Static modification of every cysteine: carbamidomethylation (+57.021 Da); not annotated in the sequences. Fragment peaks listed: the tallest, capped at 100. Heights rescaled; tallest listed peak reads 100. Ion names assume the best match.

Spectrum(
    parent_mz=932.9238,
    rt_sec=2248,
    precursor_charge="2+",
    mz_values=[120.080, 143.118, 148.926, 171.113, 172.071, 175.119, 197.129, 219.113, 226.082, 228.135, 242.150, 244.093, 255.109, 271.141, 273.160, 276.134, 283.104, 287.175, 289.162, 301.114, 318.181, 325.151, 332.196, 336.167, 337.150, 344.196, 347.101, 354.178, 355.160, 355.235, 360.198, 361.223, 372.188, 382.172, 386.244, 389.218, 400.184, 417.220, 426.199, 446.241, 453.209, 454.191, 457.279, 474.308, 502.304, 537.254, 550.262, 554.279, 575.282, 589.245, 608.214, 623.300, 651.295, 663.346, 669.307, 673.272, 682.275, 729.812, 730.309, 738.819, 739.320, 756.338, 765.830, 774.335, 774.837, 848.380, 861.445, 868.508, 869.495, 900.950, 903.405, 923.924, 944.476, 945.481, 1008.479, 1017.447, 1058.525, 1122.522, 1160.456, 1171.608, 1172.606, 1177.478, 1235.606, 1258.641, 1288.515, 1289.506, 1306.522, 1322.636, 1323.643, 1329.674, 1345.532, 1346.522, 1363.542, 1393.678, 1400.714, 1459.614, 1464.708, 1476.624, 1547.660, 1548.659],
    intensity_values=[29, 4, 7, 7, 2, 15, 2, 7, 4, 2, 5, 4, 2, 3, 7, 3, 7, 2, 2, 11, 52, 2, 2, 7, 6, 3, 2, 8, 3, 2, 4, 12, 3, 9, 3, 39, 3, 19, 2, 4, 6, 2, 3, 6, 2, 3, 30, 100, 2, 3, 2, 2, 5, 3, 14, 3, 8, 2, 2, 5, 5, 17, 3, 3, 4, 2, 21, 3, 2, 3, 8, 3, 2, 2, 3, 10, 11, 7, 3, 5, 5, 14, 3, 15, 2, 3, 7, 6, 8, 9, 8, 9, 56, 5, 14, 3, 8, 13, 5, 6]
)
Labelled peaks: y_1+ = 175.119; y_2+ = 289.162; y_3+ = 360.198; y_4+ = 417.220; y_5+ = 554.279; y_6+ = 669.307; y_7+ = 756.338; y_8+ = 903.405; y_9+ = 1017.447; y_10+ = 1177.478; y_10++ = 589.245; y_11+ = 1306.522; y_12+ = 1363.542; y_12++ = 682.275; y_13+ = 1476.624; y_13++ = 738.819; y_14+ = 1547.660; y_14++ = 774.335; b_2+ = 171.113; b_3+ = 318.181; b_4+ = 389.218; b_5+ = 502.304; y_5-NH3+ = 537.254; y_6-H2O+ = 651.295; y_10-NH3+ = 1160.456; y_11-H2O+ = 1288.515; y_11-NH3+ = 1289.506; y_12-H2O+ = 1345.532; y_12-NH3+ = 1346.522; y_12-H2O++ = 673.272; y_13-H2O++ = 729.812; y_13-NH3++ = 730.309; y_14-NH3++ = 765.830; a_2+ = 143.118; a_4+ = 361.223; a_5+ = 474.308; prec-H2O++ = 923.924; internal FA = 219.113; internal AIG = 242.150; internal LFA = 332.196; internal GEC = 347.101; immonium F = 120.080; y_13++ isotope = 739.320; y_14++ isotope = 774.837; y_14+ isotope = 1548.659
Possible identities:
- GLFAIGECNFSDHGANR (prob. 99%)
Mods: only the fixed ones
Chemical formula: C79H117N25O26S
Calculated mass: 1863.8322 Da
Intensity explained: 64%
Cleavages seen: 15 of 16
From protein: succinate dehydrogenase (sdhA, A0A0S3UKA6)
Position in protein: 439-455
Organism: Prevotella intermedia
Neutral mass: 1863.833 Da
Residues the ladder does not order: G1-L2
Probably mixed in: ENGVAASINM(ox)PTLPYDR (2+, m/z 932.45): b_2+ = 244.093; b_3+ = 301.114; b_4+ = 400.184; y_3+ = 453.209; y_4+ = 550.262; y_5+ = 663.346; y_7+ = 861.445; y_8+ = 1008.479; y_9+ = 1122.522; y_10+ = 1235.606; y_11+ = 1322.636; y_12+ = 1393.678; y_13+ = 1464.708

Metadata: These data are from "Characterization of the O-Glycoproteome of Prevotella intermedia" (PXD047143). This sample is of Prevotella intermedia ATCC 25611 = DSM 20706 origin. The sample: strain: ATCC 25611. Digestion was done with trypsin. Acquisition was done on Orbitrap Fusion Lumos.